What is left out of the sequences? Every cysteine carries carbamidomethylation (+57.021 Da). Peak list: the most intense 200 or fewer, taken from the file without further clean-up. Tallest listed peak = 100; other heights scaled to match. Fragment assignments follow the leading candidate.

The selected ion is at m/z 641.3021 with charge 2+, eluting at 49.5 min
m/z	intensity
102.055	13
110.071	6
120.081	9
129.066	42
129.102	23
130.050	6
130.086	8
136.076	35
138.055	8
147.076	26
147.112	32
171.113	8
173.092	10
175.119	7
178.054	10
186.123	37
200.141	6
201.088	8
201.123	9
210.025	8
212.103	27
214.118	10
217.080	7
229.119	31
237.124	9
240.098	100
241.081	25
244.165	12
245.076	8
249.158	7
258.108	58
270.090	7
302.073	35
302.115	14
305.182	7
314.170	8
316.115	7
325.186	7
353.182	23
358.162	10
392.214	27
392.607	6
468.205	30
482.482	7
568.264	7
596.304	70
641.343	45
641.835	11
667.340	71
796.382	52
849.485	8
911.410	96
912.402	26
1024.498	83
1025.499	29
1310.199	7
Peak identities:
y1	147.112
y3	305.182
y4	392.214
y6	596.304
y7	667.340
y8	796.382
y9	911.410
y10	1024.498
b2	258.108
y1-H2O	129.102
y1-NH3	130.086
y2-H2O	200.141
y2-NH3	201.123
y11-NH3^2	568.264
b2-H2O	240.098
b2-NH3	241.081
b3-H2O	353.182
b4-H2O	468.205
a1	102.055
internal AG	129.066
internal EA-CO	173.092
internal EA	201.088
internal DE-CO	217.080
internal LD	229.119
internal DE	245.076
internal DEA	316.115
internal LDE	358.162
F immonium	120.081
y10 13C	1025.499
Possible identities:
* EQLDEAGFSSAK (prob. 0.99)
Chemical formula: C54H84N14O22
Explained intensity: 70%
Backbone bonds with an ion: 8 of 11
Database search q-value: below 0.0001
Protein's organism: Liquorilactobacillus hordei
Measured neutral mass: 1280.590 Da
Order not fixed by the main ion series: E1-Q2, G7-F8, S10-A11

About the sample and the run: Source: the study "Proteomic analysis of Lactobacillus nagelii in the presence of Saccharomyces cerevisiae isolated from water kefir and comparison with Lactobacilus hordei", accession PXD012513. Sample details: organism: Liquorilactobacillus hordei; strain: TMW 1.1822; material: whole culture cells; treatment: none (single culture); time: 10 hour; medium: water kefir medium. Proteins were proteolysed with trypsin. The fragmentation method was HCD, and the measurements were made on Q Exactive HF.